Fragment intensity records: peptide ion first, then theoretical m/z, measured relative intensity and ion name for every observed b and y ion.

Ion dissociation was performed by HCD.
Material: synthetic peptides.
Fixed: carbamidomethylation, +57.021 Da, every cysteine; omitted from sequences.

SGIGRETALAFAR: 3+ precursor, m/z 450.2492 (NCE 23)
145.061	10	b2
175.119	3	y1
197.116	2	y3(2+)
232.634	8	y4(2+)
236.137	1	b5(2+)
246.156	9	y2
258.145	5	b3
289.176	14	y5(2+)
300.659	1	b6(2+)
324.695	1	y6(2+)
351.182	5	b7(2+)
375.219	1	y7(2+)
386.701	15	b8(2+)
393.224	54	y3
443.243	11	b9(2+)
464.262	97	y4
471.267	1	b5
478.762	4	b10(2+)
517.791	2	y9(2+)
546.301	100	y10(2+)
577.346	34	y5
600.310	2	b6
602.844	41	y11(2+)
631.354	28	y12(2+)
648.383	8	y6
701.358	6	b7
749.430	1	y7
772.395	46	b8
878.473	1	y8
885.479	9	b9
956.516	2	b10

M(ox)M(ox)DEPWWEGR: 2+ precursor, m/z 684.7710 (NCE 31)
175.119	7	y1
232.140	26	y2
295.078	17	b2
361.183	21	y3
410.105	13	b3
415.701	9	y6(2+)
539.148	15	b4
547.262	25	y4
733.342	13	y5
830.394	100	y6
959.437	23	y7
1008.359	2	b7
1074.464	38	y8
1221.499	4	y9

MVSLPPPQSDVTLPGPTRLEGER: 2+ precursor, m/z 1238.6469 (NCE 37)
175.119	39	y1
231.116	50	b2
318.148	62	b3
361.183	44	y3
603.310	18	y5
712.896	90	y13(2+)
926.482	20	y17(2+)
975.008	43	y18(2+)
994.038	12	b19(2+)
1023.534	100	y19(2+)
1111.585	20	y10
1424.786	18	y13

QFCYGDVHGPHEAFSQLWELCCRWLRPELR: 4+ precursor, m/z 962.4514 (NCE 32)
175.119	59	y1
276.134	54	b2
288.203	83	y2
436.165	43	b3
514.298	21	y4
563.336	10	y8(2+)
779.908	20	y11(2+)
801.360	9	b20(3+)
807.409	10	y18(3+)
850.423	11	y19(3+)
928.460	29	y21(3+)
937.469	11	y13(2+)
947.467	100	y22(3+)
993.154	36	y23(3+)
1026.176	38	y24(3+)
1064.519	11	y25(3+)
1083.526	35	y26(3+)
1101.557	19	y16(2+)
1137.880	26	y27(3+)
1191.224	21	y28(3+)
1210.609	31	y18(2+)

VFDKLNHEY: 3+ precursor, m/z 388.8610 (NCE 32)
182.081	100	y1
247.144	11	b2
311.124	11	y2
402.206	43	y6(2+)
448.183	94	y3
459.719	37	y7(2+)
533.254	32	y8(2+)
562.226	55	y4
675.310	71	y5
803.405	51	y6
918.432	40	y7

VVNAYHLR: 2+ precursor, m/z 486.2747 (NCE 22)
175.119	7	y1
199.144	37	b2
288.203	6	y2
313.187	14	b3
330.185	1	y5(2+)
384.224	8	b4
387.206	52	y6(2+)
425.262	13	y3
436.741	29	y7(2+)
547.287	2	b5
588.325	22	y4
659.362	19	y5
684.346	3	b6
773.405	100	y6
797.430	4	b7
872.474	6	y7

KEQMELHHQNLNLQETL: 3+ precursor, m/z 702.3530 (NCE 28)
132.102	25	y1
233.150	73	y2
362.192	7	y3
386.203	1	b3
490.251	3	y4
517.244	3	b4
517.248	3	b8(2+)
581.277	5	b9(2+)
638.299	16	b10(2+)
646.286	4	b5
694.841	24	b11(2+)
751.862	100	b12(2+)
759.371	4	b6
794.908	11	y13(2+)
808.404	91	b13(2+)
872.433	77	b14(2+)
896.429	7	b7
936.955	63	b15(2+)
987.479	7	b16(2+)
1033.488	4	b8

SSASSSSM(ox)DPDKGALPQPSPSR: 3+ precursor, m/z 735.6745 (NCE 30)
175.071	24	b2
246.108	11	b3
333.140	11	b4
359.204	6	y3
384.704	50	y7(2+)
543.289	75	y5
671.347	13	y6
675.362	20	y13(2+)
732.876	7	y14(2+)
768.400	100	y7
849.909	16	y16(2+)
856.299	6	b9
881.484	10	y8
893.425	30	y17(2+)
936.941	43	y18(2+)
980.457	50	y19(2+)
1009.543	10	y10
1015.976	22	y20(2+)
1324.532	6	b14
1349.717	6	y13
1437.616	9	b15